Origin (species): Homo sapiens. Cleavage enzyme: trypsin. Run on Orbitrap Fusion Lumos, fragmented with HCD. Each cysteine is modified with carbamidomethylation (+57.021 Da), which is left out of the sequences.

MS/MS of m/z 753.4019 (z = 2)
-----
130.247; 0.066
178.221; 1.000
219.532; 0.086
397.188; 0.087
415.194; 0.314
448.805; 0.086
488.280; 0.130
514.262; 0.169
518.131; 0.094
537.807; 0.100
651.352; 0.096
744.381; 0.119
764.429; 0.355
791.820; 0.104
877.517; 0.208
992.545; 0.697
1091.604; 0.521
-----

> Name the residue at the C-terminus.
Lysine [K].

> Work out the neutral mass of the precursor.
With 1.00728 as the proton mass, (m/z − 1.00728) × 2 = 1504.789 Da.

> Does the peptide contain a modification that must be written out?
Yep: a diglycine remnant of ubiquitin on K3.

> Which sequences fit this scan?
GDK[+114.0429]VDILYNNIK (confidence 99%)

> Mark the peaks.
b3-H2O (397.188); b3 (415.194); y4 (488.280); b4 (514.262); y5 (651.352); y6 (764.429); y7 (877.517); y8 (992.545); y9 (1091.604)